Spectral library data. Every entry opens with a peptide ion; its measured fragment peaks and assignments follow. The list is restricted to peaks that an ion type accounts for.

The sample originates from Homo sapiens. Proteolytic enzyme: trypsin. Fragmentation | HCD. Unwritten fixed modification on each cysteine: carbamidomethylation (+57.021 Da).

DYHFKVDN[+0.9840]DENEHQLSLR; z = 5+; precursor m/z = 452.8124
158.093 (14.29) <y1-NH3+>
173.129 (34.72) <internal LS-CO>
175.119 (67.38) <y1+>
201.124 (31.57) <internal LS>
231.062 (9.79) <internal DN[+0.9840]>
249.098 (22.81) <internal EH-H2O>
251.103 (45.24) <a2+>
267.109 (9.29) <internal EH>
271.176 (10.67) <y2-NH3+>
285.133 (11.00) <internal HF>
288.203 (76.17) <y2+>
301.129 (9.31) <internal YH>
357.223 (11.31) <y3-H2O+>
375.236 (100.00) <y3+>
377.223 (19.31) <y6++>
398.144 (14.40) <b3-H2O+>
416.157 (43.68) <b3+>
432.738 (14.51) <y7-H2O++>
471.295 (7.73) <y4-NH3+>
488.319 (49.37) <y4+>
490.257 (16.41) <y8-NH3++>
498.765 (13.02) <y8++>
510.726 (11.22) <b8++>
554.778 (8.06) <y9-NH3++>
563.224 (18.87) <b4+>
568.238 (16.20) <b9++>
598.370 (8.40) <y5-H2O+>
599.356 (17.76) <y5-NH3+>
616.378 (61.08) <y5+>
691.319 (8.91) <b5+>
753.435 (12.48) <y6+>
790.389 (9.26) <b6+>
Conf.: secure, 99%

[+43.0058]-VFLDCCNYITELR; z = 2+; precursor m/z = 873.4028
120.081 (100.00) <imm(F)>
133.043 (3.49) <imm(C(cam))>
143.081 (33.18) <b1+>
158.093 (1.81) <y1-NH3+>
175.119 (32.57) <y1+>
201.123 (2.01) <internal LD-CO>
229.118 (2.54) <internal LD>
233.165 (22.12) <internal FL-CO>
248.069 (1.64) <internal DC-CO>
261.160 (13.23) <internal FL>
262.158 (1.57) <a2+>
271.176 (2.21) <y2-NH3+>
275.082 (1.60) <internal CN>
276.065 (3.88) <internal DC>
288.203 (35.74) <y2+>
290.149 (46.12) <b2+>
344.182 (2.05) <internal ITE>
376.184 (15.87) <internal FLD>
389.148 (1.96) <internal LDC>
403.233 (2.01) <b3+>
417.247 (10.64) <y3+>
435.112 (2.55) <internal CCN>
436.099 (1.78) <internal DCC>
438.144 (3.88) <internal CNY>
500.286 (1.61) <y4-H2O+>
501.270 (2.77) <y4-NH3+>
518.293 (38.23) <y4+>
598.172 (3.99) <internal CCNY>
631.376 (28.17) <y5+>
794.443 (15.19) <y6+>
891.459 (2.42) <y7-NH3+>
908.480 (20.69) <y7+>
1068.506 (18.51) <y8+>
1228.549 (25.83) <y9+>
1326.547 (3.29) <y10-NH3+>
1343.571 (47.07) <y10+>
1456.649 (10.14) <y11+>
1603.712 (3.16) <y12+>
Conf.: secure, 99%

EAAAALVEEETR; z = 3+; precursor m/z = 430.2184
115.087 (5.59) <internal AA-CO>
143.082 (7.56) <internal AA>
157.134 (6.82) <internal AL-CO>
158.093 (9.95) <y1-NH3+>
175.120 (33.91) <y1+>
183.077 (5.04) <b2-H2O+>
185.129 (7.18) <internal AL>
201.088 (6.07) <b2+>
201.124 (9.38) <internal VE-CO>
214.119 (20.12) <internal AAA>
229.119 (8.88) <internal VE>
254.114 (19.59) <b3-H2O+>
256.166 (5.76) <internal AAL>
259.141 (9.92) <y2-NH3+>
272.125 (12.81) <b3+>
276.168 (100.00) <y2+>
285.157 (8.45) <internal AAAA>
325.152 (94.87) <b4-H2O+>
327.204 (7.71) <internal AAAL>
343.163 (10.86) <b4+>
386.206 (4.78) <a5+>
387.200 (16.43) <y3-H2O+>
396.189 (73.68) <b5-H2O+>
405.211 (37.06) <y3+>
414.199 (19.98) <b5+>
499.289 (4.41) <a6+>
516.243 (17.10) <y4-H2O+>
527.284 (11.54) <b6+>
534.254 (68.51) <y4+>
645.286 (42.21) <y5-H2O+>
663.297 (87.99) <y5+>
762.366 (17.05) <y6+>
Conf.: secure, 99%

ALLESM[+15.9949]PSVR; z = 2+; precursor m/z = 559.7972
157.133 (72.12) <a2+>
175.119 (8.74) <y1+>
185.128 (66.85) <b2+>
199.180 (6.09) <internal LL-CO>
215.139 (20.83) <internal LE-CO>
227.175 (5.25) <internal LL>
235.074 (1.39) <internal SM[+15.9949]>
243.134 (26.49) <internal LE>
298.212 (16.25) <b3+>
312.154 (2.26) <internal LES-H2O>
330.165 (4.32) <internal LES>
346.674 (5.20) <y6++>
361.221 (1.13) <y3+>
399.258 (3.17) <a4+>
411.196 (1.78) <y7++>
427.253 (3.51) <b4+>
435.739 (4.99) <y8-CH4SO++>
441.246 (5.20) <y4-NH3+>
458.272 (73.05) <y4+>
458.731 (9.05) <y8-H2O++>
467.737 (14.12) <y8++>
477.200 (1.31) <internal LESM[+15.9949]>
527.802 (4.56) <parent-CH4SO++>
541.311 (5.47) <y5-CH4SO+>
605.308 (15.82) <y5+>
628.341 (38.62) <y6-CH4SO+>
674.330 (1.27) <y6-H2O+>
692.339 (100.00) <y6+>
757.383 (50.59) <y7-CH4SO+>
803.370 (7.59) <y7-H2O+>
821.381 (91.94) <y7+>
870.467 (48.83) <y8-CH4SO+>
916.452 (3.52) <y8-H2O+>
934.466 (77.05) <y8+>
Conf.: secure, 99%

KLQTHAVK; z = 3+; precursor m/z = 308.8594
110.071 (54.25) <imm(H)>
129.103 (100.00) <y1-H2O+>
130.087 (64.50) <y1-NH3+>
143.118 (14.79) <internal AV-CO>
147.113 (79.74) <y1+>
171.113 (6.94) <internal AV>
209.104 (27.12) <internal HA>
211.119 (10.17) <internal TH-CO>
225.160 (8.97) <b2-NH3+>
227.643 (11.79) <y4++>
239.114 (22.83) <internal TH>
242.150 (24.85) <internal LQ>
246.182 (29.86) <y2+>
278.167 (6.81) <y5++>
296.167 (47.02) <b5-NH3++>
303.184 (40.16) <parent-NH3+++>
304.680 (18.98) <b5++>
317.219 (54.39) <y3+>
331.685 (18.81) <b6-NH3++>
333.191 (24.01) <y6-H2O++>
333.682 (41.06) <y6-NH3++>
342.197 (7.27) <y6++>
353.220 (8.76) <b3-NH3+>
367.173 (8.06) <internal QTH>
381.220 (19.92) <b7-NH3++>
398.738 (19.13) <y7++>
409.219 (20.86) <internal THAV>
438.210 (14.39) <internal QTHA>
453.283 (6.95) <b4-H2O+>
454.279 (26.12) <y4+>
480.258 (7.21) <internal LQTH>
555.326 (78.03) <y5+>
591.327 (8.57) <b5-NH3+>
608.352 (9.10) <b5+>
665.375 (12.87) <y6-H2O+>
666.358 (31.27) <y6-NH3+>
683.384 (36.01) <y6+>
Conf.: secure, 99%

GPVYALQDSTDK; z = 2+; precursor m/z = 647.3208
101.071 (9.73) <imm(Q)>
127.087 (50.15) <a2+>
129.103 (16.55) <y1-H2O+>
130.086 (7.50) <y1-NH3+>
136.076 (20.98) <imm(Y)>
147.113 (8.59) <y1+>
155.082 (100.00) <b2+>
169.134 (17.31) <internal PV-CO>
185.128 (12.38) <internal AL>
197.129 (6.13) <internal PV>
207.113 (5.24) <internal YA-CO>
226.155 (20.63) <a3+>
235.108 (6.06) <internal YA>
236.139 (6.09) <b3-H2O+>
242.150 (2.47) <internal LQ>
244.093 (5.11) <internal QD>
254.150 (31.67) <b3+>
262.140 (6.46) <y2+>
357.176 (2.45) <internal LQD>
360.193 (3.92) <internal PVY>
363.188 (7.33) <y3+>
389.219 (9.62) <a4+>
417.214 (4.15) <b4+>
450.219 (23.00) <y4+>
565.247 (20.48) <y5+>
675.295 (5.40) <y6-H2O+>
676.279 (14.42) <y6-NH3+>
693.307 (14.97) <y6+>
806.388 (38.99) <y7+>
859.415 (4.18) <y8-H2O+>
877.427 (54.54) <y8+>
1022.480 (2.57) <y9-H2O+>
1040.490 (71.97) <y9+>
1139.555 (15.54) <y10+>
Conf.: secure, 99%